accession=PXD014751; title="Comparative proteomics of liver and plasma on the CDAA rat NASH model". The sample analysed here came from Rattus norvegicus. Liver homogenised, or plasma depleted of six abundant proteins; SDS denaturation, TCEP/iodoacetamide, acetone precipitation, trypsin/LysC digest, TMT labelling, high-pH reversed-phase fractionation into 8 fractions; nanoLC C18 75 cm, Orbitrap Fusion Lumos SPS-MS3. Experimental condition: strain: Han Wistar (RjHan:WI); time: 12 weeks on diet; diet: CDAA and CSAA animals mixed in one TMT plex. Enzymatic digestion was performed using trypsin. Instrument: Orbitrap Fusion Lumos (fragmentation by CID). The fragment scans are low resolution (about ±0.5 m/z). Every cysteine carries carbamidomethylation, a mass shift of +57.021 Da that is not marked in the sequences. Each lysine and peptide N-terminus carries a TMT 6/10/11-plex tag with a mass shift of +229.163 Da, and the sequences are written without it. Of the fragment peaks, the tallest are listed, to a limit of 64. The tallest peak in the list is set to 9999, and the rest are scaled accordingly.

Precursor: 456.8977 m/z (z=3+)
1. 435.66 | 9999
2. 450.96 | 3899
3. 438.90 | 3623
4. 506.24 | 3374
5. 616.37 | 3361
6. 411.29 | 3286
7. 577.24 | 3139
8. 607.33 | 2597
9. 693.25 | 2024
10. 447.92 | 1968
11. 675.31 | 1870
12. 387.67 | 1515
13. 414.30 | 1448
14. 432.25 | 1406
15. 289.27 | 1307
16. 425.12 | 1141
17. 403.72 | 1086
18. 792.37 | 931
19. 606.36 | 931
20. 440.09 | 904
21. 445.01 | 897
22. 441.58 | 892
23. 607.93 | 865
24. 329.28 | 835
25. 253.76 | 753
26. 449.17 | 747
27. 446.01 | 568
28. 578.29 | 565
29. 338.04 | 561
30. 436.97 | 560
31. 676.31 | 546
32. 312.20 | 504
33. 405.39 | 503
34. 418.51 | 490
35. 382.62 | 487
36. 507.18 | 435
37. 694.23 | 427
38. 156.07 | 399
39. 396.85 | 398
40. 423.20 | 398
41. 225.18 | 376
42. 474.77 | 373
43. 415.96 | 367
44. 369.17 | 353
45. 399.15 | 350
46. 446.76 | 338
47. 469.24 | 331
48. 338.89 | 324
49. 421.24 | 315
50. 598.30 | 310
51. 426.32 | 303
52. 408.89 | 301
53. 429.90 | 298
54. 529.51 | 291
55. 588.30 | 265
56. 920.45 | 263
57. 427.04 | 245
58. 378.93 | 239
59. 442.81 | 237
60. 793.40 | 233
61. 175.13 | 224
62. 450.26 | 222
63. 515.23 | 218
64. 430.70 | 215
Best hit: SDSSSVAGHRH
Confidence: high, 99%
Chemical formula: C52[13C]4H90N19[15N]O20
Mass error: -2.3 ppm
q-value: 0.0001
Protein match: alpha-1,2-Mannosidase (Man1c1, A0A8I5ZVG8)
Residues: 645-655
Residues the ladder does not order: S1-D2
Interpreted peaks:
156.07  y1
312.20  y2
506.24  y4
577.24  y5
469.24  y9++
606.36  b4
693.25  b5
792.37  b6
920.45  b8
607.33  b10++
588.30  b4-H2O
675.31  b5-H2O
387.67  b6-H2O++
289.27  y5++ or a1
432.25  b2 or b7++
450.96  parent-H2O+++
507.18  y4 isotope
694.23  b5 isotope
793.40  b6 isotope